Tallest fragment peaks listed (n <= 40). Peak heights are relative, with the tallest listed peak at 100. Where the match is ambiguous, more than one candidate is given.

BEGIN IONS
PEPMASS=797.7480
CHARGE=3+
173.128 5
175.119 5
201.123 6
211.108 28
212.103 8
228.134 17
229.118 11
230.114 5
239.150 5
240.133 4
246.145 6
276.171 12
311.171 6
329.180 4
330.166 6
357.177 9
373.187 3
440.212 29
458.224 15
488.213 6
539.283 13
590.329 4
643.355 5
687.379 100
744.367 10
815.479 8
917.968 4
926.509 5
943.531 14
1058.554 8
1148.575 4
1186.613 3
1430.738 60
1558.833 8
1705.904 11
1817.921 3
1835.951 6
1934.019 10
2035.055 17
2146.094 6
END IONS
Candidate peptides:
1. (+42.01)-SVQTVEFKPFQDQKPGTSGLR, 0.99
Elemental formula: C106H167N29O34
Error: -0.4 ppm
Share of listed intensity explained: 92%
Bond coverage: 14 of 20
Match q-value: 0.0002
From protein: Phosphoglucomutase (BJF96_g7742, A0A2J8FEV0)
Order taken from the database: S1-V2, Q11-D12, G16-L20
Fragment annotation: y1+ at 175.119 | a2+ at 201.123 | b2-H2O+ at 211.108 | int. QT-H2O at 212.103 | int. VQ at 228.134 | b2+ at 229.118 | int. QT at 230.114 | int. FK at 276.171 | a3+ at 329.180 | int. TVE at 330.166 | b3+ at 357.177 | int. PFQ at 373.187 | b4-H2O+ at 440.212 | b4+ at 458.224 | int. PFQD at 488.213 | b5-H2O+ at 539.283 | y6+ at 590.329 | y7+ at 687.379 | int. PFQDQK at 744.367 | y8+ at 815.479 | y16++ at 917.968 | y9-NH3+ at 926.509 | y9+ at 943.531 | b9+ at 1058.554 | y11+ at 1186.613 | y13+ at 1430.738 | y14+ at 1558.833 | y15+ at 1705.904 | y16-NH3+ at 1817.921 | y17+ at 1934.019 | y18+ at 2035.055 | y19-NH3+ at 2146.094

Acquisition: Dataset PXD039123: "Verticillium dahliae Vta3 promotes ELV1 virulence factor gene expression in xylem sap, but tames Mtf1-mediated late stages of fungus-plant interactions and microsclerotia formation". Derived from Verticillium dahliae JR2. The study examines how the transcription factor Vta3 of the tomato wilt fungus Verticillium dahliae controls virulence genes and the regulator Mtf1. For proteomics, GFP-Trap pull-downs from the wild type, a free-GFP strain and a Vta3-GFP strain tested whether Mtf1 co-purifies with Vta3. Conditions of this sample: strain: JR2; material: mycelium; medium: potato dextrose medium; time: 5 days growth; extract: GFP-Trap pull-down eluate. Peptides were produced with trypsin as the protease. For these measurements the instrument was Q Exactive HF. The software merged each recognised isotope cluster into one peak at charge 1.